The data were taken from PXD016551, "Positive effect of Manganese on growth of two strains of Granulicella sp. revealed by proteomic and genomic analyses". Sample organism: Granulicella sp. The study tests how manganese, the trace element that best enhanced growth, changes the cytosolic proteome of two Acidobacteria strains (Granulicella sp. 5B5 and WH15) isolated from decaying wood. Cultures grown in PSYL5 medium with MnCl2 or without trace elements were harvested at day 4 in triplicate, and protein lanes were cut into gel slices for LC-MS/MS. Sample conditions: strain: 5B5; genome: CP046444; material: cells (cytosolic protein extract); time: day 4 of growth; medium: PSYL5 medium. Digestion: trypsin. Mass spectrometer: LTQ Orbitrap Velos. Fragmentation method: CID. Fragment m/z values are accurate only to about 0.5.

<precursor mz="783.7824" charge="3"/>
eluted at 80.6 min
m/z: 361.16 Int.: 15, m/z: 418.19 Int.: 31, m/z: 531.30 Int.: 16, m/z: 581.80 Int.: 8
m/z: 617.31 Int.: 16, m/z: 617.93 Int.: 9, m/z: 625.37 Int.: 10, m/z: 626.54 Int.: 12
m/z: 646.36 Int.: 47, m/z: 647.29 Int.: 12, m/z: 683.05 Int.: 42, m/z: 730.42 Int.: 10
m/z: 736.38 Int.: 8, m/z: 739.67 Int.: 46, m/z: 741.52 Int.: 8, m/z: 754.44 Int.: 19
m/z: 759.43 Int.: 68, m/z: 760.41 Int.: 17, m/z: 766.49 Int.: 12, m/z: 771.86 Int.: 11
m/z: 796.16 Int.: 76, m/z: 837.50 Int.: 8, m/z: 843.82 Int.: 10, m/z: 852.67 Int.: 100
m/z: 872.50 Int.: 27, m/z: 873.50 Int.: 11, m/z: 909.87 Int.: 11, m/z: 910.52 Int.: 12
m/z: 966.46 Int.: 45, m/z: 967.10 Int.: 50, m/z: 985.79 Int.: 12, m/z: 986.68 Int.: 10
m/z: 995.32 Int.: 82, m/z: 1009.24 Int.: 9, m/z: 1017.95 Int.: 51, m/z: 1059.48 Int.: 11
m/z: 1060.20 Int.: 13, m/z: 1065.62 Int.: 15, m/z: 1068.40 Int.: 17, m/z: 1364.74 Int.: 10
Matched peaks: 418.19 b11 3+ | 617.31 b11-H2O 2+ | 626.54 b11 2+ | 683.05 b12 2+ | 730.42 b13-H2O 2+ | 739.67 b13 2+ | 741.52 y7-NH3 | 796.16 b14 2+ | 872.50 y8 | 873.50 y8 isotope | 909.87 b16 2+ | 910.52 b8 | 985.79 y9 | 1364.74 b12
Ranking:
#1 FHGDPDKILQ[+0.9840]VLINLLSNAIK [medium]